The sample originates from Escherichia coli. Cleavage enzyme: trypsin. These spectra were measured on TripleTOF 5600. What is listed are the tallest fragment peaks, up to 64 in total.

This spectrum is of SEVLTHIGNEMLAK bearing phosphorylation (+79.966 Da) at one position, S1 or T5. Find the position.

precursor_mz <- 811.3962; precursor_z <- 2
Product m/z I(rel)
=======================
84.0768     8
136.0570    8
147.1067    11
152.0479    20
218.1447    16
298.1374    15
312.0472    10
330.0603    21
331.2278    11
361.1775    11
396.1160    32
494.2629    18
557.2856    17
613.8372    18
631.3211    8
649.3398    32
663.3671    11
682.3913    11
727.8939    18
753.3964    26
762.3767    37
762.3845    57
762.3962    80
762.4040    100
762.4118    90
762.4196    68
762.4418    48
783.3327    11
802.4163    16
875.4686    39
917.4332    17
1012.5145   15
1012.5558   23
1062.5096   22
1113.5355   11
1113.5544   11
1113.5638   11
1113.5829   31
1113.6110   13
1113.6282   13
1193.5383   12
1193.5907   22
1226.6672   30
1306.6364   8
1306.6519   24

Fits S1, not T5: b3+ at 396.1160, y13++ at 727.8939 and y11+ at 1226.6672. The answer is S1, corresponding to S[Phospho]EVLTHIGNEMLAK.

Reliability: 0.99
Marked peaks: b3-H3PO4+ 298.14; y3+ 331.23; b3+ 396.12; y10++ 557.29; y11++ 613.84; b6-H3PO4+ 649.34; y12++ 663.37; y13++ 727.89; y7+ 762.38; p-H3PO4++ 762.40; b7-H3PO4+ 762.41; y8+ 875.47; y9+ 1012.51; b10-H3PO4+ 1062.51; y10+ 1113.56; b11-H3PO4+ 1193.54; y11+ 1226.67; b12-H3PO4+ 1306.65